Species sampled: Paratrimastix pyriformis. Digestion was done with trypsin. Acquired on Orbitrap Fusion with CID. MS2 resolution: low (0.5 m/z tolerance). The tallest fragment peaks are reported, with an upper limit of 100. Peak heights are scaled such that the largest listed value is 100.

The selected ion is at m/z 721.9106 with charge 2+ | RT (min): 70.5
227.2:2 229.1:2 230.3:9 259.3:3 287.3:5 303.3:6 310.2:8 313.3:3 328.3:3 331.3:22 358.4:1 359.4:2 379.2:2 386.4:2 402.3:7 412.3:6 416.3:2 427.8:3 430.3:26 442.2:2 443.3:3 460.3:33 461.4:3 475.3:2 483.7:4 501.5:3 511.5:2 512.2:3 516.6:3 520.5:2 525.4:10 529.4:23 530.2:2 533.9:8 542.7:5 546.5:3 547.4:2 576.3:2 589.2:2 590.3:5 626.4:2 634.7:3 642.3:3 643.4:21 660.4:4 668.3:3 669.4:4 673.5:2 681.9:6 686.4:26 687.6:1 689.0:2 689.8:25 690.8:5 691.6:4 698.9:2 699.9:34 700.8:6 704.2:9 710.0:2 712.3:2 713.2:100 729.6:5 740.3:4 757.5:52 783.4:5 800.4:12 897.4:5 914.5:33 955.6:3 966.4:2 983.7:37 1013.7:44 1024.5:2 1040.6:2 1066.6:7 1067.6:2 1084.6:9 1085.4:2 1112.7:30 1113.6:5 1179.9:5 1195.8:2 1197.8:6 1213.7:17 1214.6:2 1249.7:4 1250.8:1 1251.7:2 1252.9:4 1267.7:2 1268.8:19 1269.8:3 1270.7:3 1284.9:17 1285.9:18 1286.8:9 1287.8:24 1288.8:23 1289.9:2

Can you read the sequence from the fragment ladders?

A precursor at m/z 721.9106 with charge 2+ means a neutral mass of 1441.807 Da.

From a start of water plus a proton (19.018), the y ions read from the C-terminal end:
y(n) 359.4: +340.4 = residues left unassigned
y(n) 460.3: +100.9 = T
y(n) 686.4: +226.1 = maybe E + P, or L/I + L/I; order not shown
y(n) 800.4: +114.0 = N
y(n) 914.5: +114.1 = N
y(n) 1013.7: +99.2 = V
y(n) 1112.7: +99.0 = V
How far from the last y ion to MH+? 330.1 = T with the terminal +229.16

Start at 1.007 (a proton) and follow the b series from the N-terminus:
b1 331.3: +330.3 = T with the terminal +229.16
b2 430.3: +99.0 = V
b3 529.4: +99.1 = V
b4 643.4: +114.0 = N
b5 757.5: +114.1 = N
b7 983.7: +226.2 = maybe E + P, or L/I + L/I; order not shown
b8 1084.6: +100.9 = T
b9 1197.8: +113.2 = L/I
b10 1268.8: +71.0 = A
How far from the last b ion to MH+ minus water? 156.0 = R

From these steps alone: (tmt)-TVVNN[226.2 Da]TLAR. Leu and Ile weigh the same, so both are written L.

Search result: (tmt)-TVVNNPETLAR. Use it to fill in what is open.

226.2 = PE (calculated 226.095)
The whole peptide comes to 1441.809 Da, against 1441.807 measured.

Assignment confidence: 0.99
What each peak is: 359.4 y(3), 460.3 y(4), 686.4 y(6), 800.4 y(7), 914.5 y(8), 1013.7 y(9), 1112.7 y(10), 331.3 b(1), 430.3 b(2), 529.4 b(3), 643.4 b(4), 757.5 b(5), 983.7 b(7), 1084.6 b(8), 1197.8 b(9), 1268.8 b(10), 229.1 y(2)-NH3, 443.3 y(4)-NH3, 669.4 y(6)-NH3, 783.4 y(7)-NH3, 897.4 y(8)-NH3, 412.3 b(2)-H2O, 626.4 b(4)-NH3, 1066.6 b(8)-H2O, 1251.7 b(10)-NH3, 303.3 a(1), 402.3 a(2), 501.5 a(3), 955.6 a(7), 713.2 prec-H2O++, 461.4 y(4) M+1, 530.2 b(3) M+1, 687.6 y(6) M+1, 1085.4 b(8) M+1, 1113.6 y(10) M+1, 1269.8 b(10) M+1